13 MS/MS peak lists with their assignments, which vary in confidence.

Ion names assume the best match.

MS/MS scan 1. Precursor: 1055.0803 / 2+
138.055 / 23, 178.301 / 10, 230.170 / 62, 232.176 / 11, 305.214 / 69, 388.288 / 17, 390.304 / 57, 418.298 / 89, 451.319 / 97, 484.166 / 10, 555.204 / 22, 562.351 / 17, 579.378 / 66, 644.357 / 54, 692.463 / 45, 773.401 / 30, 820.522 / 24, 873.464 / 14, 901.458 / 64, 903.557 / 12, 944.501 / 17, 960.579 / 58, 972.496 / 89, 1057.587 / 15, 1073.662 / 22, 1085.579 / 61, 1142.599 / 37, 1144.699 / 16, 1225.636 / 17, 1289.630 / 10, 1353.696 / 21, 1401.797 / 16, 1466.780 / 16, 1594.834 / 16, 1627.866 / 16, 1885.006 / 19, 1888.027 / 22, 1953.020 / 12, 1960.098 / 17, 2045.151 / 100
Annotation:
mz,ion
451.319,y_1 +K(+304.21)
579.378,y_2 +Q
692.463,y_3 +L
820.522,y_4 +Q
418.298,b_1 +(+304.21)-I
644.357,b_3 +ED(-18.01)
773.401,b_4 +E
901.458,b_5 +Q
972.496,b_6 +A
1085.579,b_7 +L
1142.599,b_8 +G
1289.630,b_9 +M(+15.99)
562.351,y_2-NH3
903.557,y_5-CH4SO
960.579,y_6-CH4SO
1073.662,y_7-CH4SO
1144.699,y_8-CH4SO
1401.797,y_10-CH4SO
1627.866,y_12-CH4SO
1225.636,b_9-CH4SO
1353.696,b_10-CH4SO
1466.780,b_11-CH4SO
1594.834,b_12-CH4SO
390.304,a_1
873.464,a_5
944.501,a_6
1057.587,a_7
484.166,int. ED(-18.01)EQ
305.214,whole tag
Candidate: (+304.21)-IED(-18.01)EQALGM(+15.99)QLQK(+304.21)
Reliability: weak
Competing matches: (+304.21)-IE(-18.01)DEQALGM(+15.99)QLQK(+304.21) [very weak]

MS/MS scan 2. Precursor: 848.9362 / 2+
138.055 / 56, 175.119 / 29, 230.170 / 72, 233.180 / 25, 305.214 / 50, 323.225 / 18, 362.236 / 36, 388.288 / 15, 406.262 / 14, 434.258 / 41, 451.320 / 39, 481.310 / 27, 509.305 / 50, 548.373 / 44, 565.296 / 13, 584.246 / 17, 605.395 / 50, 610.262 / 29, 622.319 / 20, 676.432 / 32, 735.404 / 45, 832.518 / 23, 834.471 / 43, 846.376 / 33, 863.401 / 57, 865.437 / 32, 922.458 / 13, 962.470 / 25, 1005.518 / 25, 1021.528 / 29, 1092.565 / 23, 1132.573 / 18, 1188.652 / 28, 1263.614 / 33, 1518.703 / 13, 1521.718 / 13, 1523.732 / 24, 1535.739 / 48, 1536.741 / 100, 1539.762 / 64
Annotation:
mz,ion
175.119,y_1 +R
863.401,y_8
962.470,y_9 +V
1132.573,y_11 +GI
1263.614,y_12 +M
434.258,b_1 +(+304.21)-E
565.296,b_2 +M
622.319,b_3 +G
735.404,b_4 +I
834.471,b_5 +V
846.376,y_8-NH3
406.262,a_1
305.214,whole tag
Candidate: (+304.21)-EMGIVPSW(+15.99)GGTSR
Reliability: very weak
Competing matches: (+304.21)-EMGIVP(+15.99)SWGGTSR [very weak]

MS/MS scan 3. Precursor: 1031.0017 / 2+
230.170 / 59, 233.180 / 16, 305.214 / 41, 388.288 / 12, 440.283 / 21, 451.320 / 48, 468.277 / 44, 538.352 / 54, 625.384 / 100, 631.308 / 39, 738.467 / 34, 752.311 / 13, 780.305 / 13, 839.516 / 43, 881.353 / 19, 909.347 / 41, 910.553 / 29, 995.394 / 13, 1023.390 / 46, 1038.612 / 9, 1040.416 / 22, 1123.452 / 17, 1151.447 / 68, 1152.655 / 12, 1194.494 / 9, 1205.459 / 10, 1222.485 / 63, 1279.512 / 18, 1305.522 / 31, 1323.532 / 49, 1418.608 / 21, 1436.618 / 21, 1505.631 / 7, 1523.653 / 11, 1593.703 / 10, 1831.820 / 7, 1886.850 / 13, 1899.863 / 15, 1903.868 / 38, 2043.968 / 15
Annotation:
mz,ion
451.320,y_1 +K[+304.2071]
538.352,y_2 +S
625.384,y_3 +S
738.467,y_4 +I
839.516,y_5 +T
910.553,y_6 +A
1038.612,y_7 +Q
1152.655,y_8 +N
468.277,b_1 +[+304.2071]-Y
631.308,b_2 +M[+31.9898]
780.305,b_3 +C[+45.9877]
909.347,b_4 +E
1023.390,b_5 +N
1151.447,b_6 +Q
1222.485,b_7 +A
1323.532,b_8 +T
1436.618,b_9 +I
1523.653,b_10 +S
1205.459,b_7-NH3
1305.522,b_8-H2O
1418.608,b_9-H2O
1505.631,b_10-H2O
440.283,a_1
752.311,a_3
881.353,a_4
995.394,a_5
1123.452,a_6
1194.494,a_7
305.214,whole tag
Candidate: [+304.2071]-YM[+31.9898]C[+45.9877]ENQATISSK[+304.2071]
Reliability: weak
Competing matches: none

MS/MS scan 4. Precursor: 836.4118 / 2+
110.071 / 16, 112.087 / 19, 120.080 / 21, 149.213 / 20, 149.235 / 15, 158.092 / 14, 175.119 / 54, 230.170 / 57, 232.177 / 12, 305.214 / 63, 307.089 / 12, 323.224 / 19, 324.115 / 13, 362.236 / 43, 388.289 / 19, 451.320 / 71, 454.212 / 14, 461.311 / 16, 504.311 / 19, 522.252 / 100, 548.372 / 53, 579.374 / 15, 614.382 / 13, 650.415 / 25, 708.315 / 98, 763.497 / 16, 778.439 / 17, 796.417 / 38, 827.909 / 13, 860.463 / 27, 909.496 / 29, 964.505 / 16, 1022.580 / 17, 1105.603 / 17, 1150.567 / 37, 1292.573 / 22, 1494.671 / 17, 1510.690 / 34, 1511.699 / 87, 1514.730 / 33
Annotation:
mz,ion
175.119,y_1 +R
324.115,y_2 +C[+45.9877]
522.252,y_4 +VV
708.315,y_6 +AD
362.236,b_1 +[+304.2071]-G
778.439,b_4 +W[+15.9949]TL
964.505,b_6 +AD
1150.567,b_8 +AD
158.092,y_1-NH3
307.089,y_2-NH3
1292.573,y_11-H2O
112.087,imm. R-NH3
305.214,whole tag
Candidate: [+304.2071]-GW[+15.9949]TLADADVVC[+45.9877]R
Reliability: weak
Competing matches: none

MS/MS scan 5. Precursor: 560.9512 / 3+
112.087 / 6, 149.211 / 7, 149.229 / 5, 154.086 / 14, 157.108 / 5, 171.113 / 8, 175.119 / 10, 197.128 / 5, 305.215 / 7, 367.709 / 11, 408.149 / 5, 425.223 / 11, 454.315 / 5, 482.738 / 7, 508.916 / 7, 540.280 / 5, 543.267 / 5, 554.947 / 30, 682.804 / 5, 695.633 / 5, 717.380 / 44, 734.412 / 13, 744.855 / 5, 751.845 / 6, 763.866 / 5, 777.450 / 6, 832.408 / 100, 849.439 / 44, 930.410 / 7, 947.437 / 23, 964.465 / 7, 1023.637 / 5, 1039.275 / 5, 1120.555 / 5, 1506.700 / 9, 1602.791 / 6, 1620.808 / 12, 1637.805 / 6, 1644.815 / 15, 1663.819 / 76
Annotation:
mz,ion
175.119,y_1 +R
717.380,y_5
832.408,y_6 +D
947.437,y_7 +D
734.412,b_4
367.709,b_4 2+
849.439,b_5 +D
425.223,b_5 2+
964.465,b_6 +D
482.738,b_6 2+
157.108,y_1-H2O
543.267,y_4-H2O
930.410,y_7-NH3
744.855,b_10-H2O 2+
554.947,p-H2O 3+
112.087,imm. R-NH3
305.215,whole tag
Candidate: (+304.21)-RGTDDDRPSW(+15.99)R
Reliability: weak
Competing matches: (+304.21)-RGTDDDRP(+15.99)SWR [very weak]

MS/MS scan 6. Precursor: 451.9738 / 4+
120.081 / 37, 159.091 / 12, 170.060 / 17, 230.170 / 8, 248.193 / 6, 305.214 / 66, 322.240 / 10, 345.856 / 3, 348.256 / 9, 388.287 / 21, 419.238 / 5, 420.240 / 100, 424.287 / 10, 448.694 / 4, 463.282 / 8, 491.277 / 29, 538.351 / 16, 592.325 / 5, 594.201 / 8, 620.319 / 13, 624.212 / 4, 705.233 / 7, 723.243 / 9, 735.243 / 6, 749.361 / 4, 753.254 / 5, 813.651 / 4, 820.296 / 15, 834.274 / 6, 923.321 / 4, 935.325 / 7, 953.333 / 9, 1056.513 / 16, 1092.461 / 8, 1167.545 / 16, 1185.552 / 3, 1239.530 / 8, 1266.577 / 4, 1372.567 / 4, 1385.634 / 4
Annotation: none made
Candidate: unidentified

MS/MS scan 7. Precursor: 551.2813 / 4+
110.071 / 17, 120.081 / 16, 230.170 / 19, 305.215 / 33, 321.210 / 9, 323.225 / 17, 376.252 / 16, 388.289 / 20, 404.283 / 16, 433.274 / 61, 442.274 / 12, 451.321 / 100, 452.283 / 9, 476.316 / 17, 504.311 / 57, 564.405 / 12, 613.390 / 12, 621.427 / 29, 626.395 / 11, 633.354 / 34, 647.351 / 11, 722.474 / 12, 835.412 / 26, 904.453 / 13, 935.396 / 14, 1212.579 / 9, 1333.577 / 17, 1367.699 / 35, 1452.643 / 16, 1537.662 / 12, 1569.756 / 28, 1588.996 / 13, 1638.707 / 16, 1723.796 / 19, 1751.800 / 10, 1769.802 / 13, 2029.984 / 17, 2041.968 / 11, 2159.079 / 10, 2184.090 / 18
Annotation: none made
Candidate: none found

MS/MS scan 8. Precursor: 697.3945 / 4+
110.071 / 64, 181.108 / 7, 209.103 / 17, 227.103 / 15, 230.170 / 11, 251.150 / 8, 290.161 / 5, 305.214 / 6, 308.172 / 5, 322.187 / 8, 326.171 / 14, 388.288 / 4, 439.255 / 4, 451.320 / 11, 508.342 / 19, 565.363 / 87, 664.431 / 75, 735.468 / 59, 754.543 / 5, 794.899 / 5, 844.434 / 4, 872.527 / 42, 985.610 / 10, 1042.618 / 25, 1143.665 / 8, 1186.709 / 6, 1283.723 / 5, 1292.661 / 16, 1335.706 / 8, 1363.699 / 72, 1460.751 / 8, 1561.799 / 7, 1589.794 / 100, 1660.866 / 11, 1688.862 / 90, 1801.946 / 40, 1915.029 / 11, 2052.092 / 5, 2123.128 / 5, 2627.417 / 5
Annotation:
mz,ion
451.320,y_1 +K[+304.2071]
508.342,y_2 +G
565.363,y_3 +G
664.431,y_4 +V
735.468,y_5 +A
872.527,y_6 +H
985.610,y_7 +L
1042.618,b_3 +[+304.2071]-K[+304.2071]W[+3.9949]D
1143.665,b_4 +T
1292.661,b_5 +C[+45.9877]
1363.699,b_6 +A
1460.751,b_7 +P
1589.794,b_8 +E
1688.862,b_9 +V
1801.946,b_10 +I
1915.029,b_11 +L
2052.092,b_12 +H
2123.128,b_13 +A
1335.706,a_6
1561.799,a_8
1660.866,a_9
181.108,int. HA-CO
209.103,int. HA
227.103,int. PE
251.150,int. LH
308.172,int. HAV
322.187,int. LHA
326.171,int. PEV
439.255,int. PEVI
110.071,imm. H
305.214,whole tag
Candidate: [+304.2071]-K[+304.2071]W[+3.9949]DTC[+45.9877]APEVILHAVGGK[+304.2071]
Reliability: weak
Competing matches: none

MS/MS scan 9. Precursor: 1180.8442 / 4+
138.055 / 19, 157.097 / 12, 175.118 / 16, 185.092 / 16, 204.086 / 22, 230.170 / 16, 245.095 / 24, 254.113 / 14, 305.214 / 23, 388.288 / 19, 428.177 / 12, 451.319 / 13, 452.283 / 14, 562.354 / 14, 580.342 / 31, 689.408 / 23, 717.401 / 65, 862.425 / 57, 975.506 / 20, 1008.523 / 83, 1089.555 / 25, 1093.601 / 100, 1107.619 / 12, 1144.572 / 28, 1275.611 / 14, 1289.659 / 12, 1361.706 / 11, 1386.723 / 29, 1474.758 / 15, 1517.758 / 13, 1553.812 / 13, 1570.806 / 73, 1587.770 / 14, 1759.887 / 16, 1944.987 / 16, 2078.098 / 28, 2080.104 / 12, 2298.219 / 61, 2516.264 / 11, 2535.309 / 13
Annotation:
mz,ion
175.118,y_1 +R
862.425,y_8
975.506,y_9 +L
1089.555,y_10 +N
1289.659,y_12 +SL
1386.723,y_13 +P
1570.806,y_15 +PS
452.283,b_1 +(+304.21)-F
580.342,b_2 +Q
717.401,b_3 +H
1144.572,b_7
1275.611,b_8 +M
2078.098,b_12
2516.264,b_17-NH3
689.408,a_3
157.097,int. PS-CO
185.092,int. PS
245.095,int. PM(+15.99)
428.177,int. PNTD
562.354,int. EK(+304.21)
305.214,whole tag
Candidate: (+304.21)-FQHPNTDMLQEK(+304.21)PSSPSPM(+15.99)PSSTPSPSLNLGSTEEAIR isolated at M+1
Reliability: very weak
Competing matches: (+304.21)-FQHPNTDMLQEK(+304.21)PSSPSP(+15.99)MPSSTPSPSLNLGSTEEAIR isolated at M+1 [very weak]; (+304.21)-FQHPNTDMLQEK(+304.21)PSSPSPMP(+15.99)SSTPSPSLNLGSTEEAIR isolated at M+1 [very weak]; (+304.21)-FQHPNTDMLQEK(+304.21)P(+15.99)SSPSPMPSSTPSPSLNLGSTEEAIR isolated at M+1 [very weak]

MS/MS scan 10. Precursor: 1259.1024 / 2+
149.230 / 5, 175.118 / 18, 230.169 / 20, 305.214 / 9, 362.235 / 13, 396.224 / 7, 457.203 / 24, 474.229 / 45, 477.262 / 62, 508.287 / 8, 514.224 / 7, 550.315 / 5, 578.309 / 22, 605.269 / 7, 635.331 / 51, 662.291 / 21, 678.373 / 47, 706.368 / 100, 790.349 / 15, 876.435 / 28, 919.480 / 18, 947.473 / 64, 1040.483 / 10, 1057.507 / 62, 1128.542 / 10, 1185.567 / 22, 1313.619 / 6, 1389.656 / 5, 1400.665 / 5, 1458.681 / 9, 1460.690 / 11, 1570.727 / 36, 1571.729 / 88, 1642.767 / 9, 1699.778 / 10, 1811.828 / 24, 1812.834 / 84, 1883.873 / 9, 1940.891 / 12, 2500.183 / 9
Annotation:
mz,ion
175.118,y_1 +R
474.229,y_4 +P(+15.99)GE
605.269,y_5 +M
662.291,y_6 +G
790.349,y_7 +Q
1057.507,y_10 +PGL
1128.542,y_11 +A
1185.567,y_12 +G
1313.619,y_13 +Q
1400.665,y_14 +S
1570.727,y_16 +P(+15.99)G
1811.828,y_19 +P(+15.99)GA
362.235,b_1 +(+304.21)-G
477.262,b_2 +D
578.309,b_3 +T
635.331,b_4 +G
706.368,b_5 +A
876.435,b_7 +P(+15.99)G
947.473,b_8 +A
1389.656,b_13
1460.690,b_14 +A
457.203,y_4-NH3
1040.483,y_10-NH3
550.315,a_3
678.373,a_5
919.480,a_8
396.224,int. PGLQ
514.224,int. P(+15.99)GSQGA
305.214,whole tag
Candidate: (+304.21)-GDTGAP(+15.99)GAP(+15.99)GSQGAPGLQGMP(+15.99)GER
Reliability: moderate
Competing matches: none

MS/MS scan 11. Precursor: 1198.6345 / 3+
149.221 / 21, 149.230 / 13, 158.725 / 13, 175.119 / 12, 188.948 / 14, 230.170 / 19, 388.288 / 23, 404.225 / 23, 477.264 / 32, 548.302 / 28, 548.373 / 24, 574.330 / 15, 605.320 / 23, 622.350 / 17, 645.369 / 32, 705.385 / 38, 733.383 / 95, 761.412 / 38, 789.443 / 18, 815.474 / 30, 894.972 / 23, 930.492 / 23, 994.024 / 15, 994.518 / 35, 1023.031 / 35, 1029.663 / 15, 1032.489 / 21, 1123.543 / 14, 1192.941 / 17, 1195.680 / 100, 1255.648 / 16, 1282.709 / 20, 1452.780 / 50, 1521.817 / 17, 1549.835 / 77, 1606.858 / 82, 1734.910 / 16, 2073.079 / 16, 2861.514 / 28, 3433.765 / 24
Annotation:
mz,ion
175.119,y_1 +R
404.225,y_4 +TGA
574.330,y_6 +GL
645.369,y_7 +A
815.474,y_9 +GI
1195.680,y_13
1282.709,y_14 +S
1452.780,y_16 +P(+15.99)G
1549.835,y_17 +P
1606.858,y_18 +G
1734.910,y_19 +Q
2073.079,y_23
2861.514,y_28
477.264,b_2 +(+304.21)-GD
548.302,b_3 +A
605.320,b_4 +G
733.383,b_5 +Q
1032.489,b_8 +P(+15.99)GE
1521.817,b_10 +K(+304.21)G
761.412,b_10 2+
894.972,b_13 2+ +PP(+15.99)G
930.492,b_14 2+ +A
994.518,b_15 2+ +Q
1023.031,b_16 2+ +G
705.385,a_5
789.443,int. P(+15.99)GEK(+304.21)G
Candidate: (+304.21)-GDAGQP(+15.99)GEK(+304.21)GPP(+15.99)GAQGPP(+15.99)GSP(+15.99)GPLGIAGLTGAR
Reliability: moderate
Competing matches: none

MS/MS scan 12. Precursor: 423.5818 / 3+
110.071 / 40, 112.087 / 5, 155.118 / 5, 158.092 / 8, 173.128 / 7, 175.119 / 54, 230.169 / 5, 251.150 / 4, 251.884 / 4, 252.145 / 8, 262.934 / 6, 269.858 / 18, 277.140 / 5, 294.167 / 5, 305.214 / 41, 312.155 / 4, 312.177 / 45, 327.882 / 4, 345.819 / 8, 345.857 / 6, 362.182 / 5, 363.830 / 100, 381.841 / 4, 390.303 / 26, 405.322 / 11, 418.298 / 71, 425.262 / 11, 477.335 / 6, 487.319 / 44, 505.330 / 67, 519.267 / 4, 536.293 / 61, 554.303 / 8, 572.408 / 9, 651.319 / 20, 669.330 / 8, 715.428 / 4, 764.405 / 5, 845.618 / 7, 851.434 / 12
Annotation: none made
Candidate: not identified

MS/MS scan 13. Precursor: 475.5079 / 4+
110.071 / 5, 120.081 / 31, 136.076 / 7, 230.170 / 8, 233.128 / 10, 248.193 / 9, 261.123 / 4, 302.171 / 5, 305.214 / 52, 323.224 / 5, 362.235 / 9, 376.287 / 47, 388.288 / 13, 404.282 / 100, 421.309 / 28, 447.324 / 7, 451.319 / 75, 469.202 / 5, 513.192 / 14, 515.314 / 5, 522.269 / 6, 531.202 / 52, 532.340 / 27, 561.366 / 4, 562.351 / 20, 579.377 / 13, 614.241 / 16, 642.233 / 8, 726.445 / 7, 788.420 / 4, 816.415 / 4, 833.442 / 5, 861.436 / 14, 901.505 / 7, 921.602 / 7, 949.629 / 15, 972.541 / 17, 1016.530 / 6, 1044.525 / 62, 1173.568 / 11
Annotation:
mz,ion
451.319,y_1 +K(+304.21)
579.377,y_2 +Q
726.445,y_3 +F
404.282,b_1 +(+304.21)-V
532.340,b_2 +Q
1044.525,b_6
1173.568,b_7 +E
561.366,y_2-H2O
562.351,y_2-NH3
515.314,b_2-NH3
376.287,a_1
1016.530,a_6
233.128,int. PY-CO
261.123,int. PY
513.192,int. PYLD(+23.96)
642.233,int. PYLD(+23.96)E
120.081,imm. F
136.076,imm. Y
305.214,whole tag
Candidate: (+304.21)-VQPYLDEFQK(+304.21) with an aluminium ion in place of three protons (+23.958 Da) (unlocalised)
Reliability: strong
Competing matches: none

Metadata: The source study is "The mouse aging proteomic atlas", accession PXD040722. The analysed material came from Mus musculus. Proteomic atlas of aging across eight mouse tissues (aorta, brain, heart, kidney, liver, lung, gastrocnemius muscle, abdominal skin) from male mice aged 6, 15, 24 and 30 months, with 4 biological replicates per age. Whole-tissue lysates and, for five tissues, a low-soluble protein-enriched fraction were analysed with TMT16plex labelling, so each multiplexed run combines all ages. Protein digestion was performed with trypsin. Measurements were performed with Orbitrap Fusion Lumos as the instrument.